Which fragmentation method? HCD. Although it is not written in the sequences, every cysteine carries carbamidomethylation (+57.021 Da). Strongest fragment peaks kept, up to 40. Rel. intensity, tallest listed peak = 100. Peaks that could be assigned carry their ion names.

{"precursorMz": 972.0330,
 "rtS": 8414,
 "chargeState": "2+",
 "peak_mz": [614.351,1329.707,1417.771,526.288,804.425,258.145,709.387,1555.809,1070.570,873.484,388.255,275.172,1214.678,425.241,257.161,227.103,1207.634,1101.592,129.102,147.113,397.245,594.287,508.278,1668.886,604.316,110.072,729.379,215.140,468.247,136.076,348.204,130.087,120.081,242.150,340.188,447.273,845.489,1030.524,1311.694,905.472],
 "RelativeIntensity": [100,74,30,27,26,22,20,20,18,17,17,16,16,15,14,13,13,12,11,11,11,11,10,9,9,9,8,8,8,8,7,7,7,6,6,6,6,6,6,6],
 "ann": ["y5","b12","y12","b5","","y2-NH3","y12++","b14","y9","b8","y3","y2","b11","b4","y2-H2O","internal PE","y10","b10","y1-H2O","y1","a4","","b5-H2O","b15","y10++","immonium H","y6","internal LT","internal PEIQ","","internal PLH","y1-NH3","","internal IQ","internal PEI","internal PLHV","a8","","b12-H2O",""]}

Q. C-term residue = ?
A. K, that is, lysine.

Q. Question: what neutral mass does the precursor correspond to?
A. From (m/z − 1.00728) × 2 we get 1942.051 Da.

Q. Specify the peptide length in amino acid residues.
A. Peptide length = 17 residues.

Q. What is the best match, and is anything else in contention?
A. [Gln->pyro-Glu]-QSLLTPLHVEIDPEIQK
Estimated confidence: 0.99
Also possible: none found

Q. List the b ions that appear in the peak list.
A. b4, b5, b8, b10, b11, b12, b14 and b15.